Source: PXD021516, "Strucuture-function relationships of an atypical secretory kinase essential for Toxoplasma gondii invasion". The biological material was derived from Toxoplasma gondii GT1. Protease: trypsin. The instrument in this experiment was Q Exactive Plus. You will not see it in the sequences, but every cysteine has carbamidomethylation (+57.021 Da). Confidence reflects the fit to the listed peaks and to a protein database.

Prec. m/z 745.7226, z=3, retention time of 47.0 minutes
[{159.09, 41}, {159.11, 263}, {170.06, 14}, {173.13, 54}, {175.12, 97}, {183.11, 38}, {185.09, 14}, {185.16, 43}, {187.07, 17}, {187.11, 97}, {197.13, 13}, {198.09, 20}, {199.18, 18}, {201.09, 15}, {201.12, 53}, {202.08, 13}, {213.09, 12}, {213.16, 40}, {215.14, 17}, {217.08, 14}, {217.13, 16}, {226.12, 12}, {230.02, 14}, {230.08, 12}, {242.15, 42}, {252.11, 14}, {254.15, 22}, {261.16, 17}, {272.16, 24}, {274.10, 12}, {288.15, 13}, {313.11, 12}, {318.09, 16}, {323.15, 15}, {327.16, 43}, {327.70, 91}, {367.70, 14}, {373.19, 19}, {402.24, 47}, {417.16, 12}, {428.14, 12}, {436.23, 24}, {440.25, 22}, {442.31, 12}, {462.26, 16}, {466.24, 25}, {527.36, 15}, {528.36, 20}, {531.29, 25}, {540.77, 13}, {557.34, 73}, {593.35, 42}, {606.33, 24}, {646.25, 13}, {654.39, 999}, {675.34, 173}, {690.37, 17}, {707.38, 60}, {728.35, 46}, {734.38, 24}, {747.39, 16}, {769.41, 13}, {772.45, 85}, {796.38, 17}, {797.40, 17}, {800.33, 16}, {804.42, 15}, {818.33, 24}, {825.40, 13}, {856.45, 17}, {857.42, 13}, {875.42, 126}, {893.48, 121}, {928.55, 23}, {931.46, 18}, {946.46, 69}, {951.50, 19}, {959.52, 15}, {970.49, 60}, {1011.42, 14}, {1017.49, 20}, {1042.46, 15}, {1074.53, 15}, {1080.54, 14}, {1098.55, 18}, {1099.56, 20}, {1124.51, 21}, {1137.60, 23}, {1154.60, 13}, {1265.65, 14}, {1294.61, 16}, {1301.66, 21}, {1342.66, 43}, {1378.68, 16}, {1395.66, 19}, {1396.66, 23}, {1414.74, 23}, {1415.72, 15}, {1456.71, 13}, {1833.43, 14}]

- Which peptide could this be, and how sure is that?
  1. SVTGLLAHNPFQNSDPPTALR - 0.99

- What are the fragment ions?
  {"y1": 175.12, "y5": 557.34, "y6": 654.39, "y6 2+": 327.70, "y7": 769.41, "y8": 856.45, "y9": 970.49, "y10": 1098.55, "y12": 1342.66, "y13": 1456.71, "b2": 187.11, "b3": 288.15, "b9": 893.48, "b11": 1137.60, "b12": 1265.65, "y10-H2O": 1080.54, "y10-H2O 2+": 540.77, "b4-H2O": 327.16, "b5-H2O": 440.25, "a2": 159.11, "VT-CO internal": 173.13, "VT-H2O internal": 183.11, "DP-CO internal": 185.09, "VT internal": 201.12, "NS internal": 202.08, "DP internal": 213.09, "HN internal": 252.11, "TGL-H2O internal": 254.15, "TGL internal": 272.16, "AHN internal": 323.15, "PFQ internal": 373.19, "LAHN internal": 436.23, "y10 isotope": 1099.56}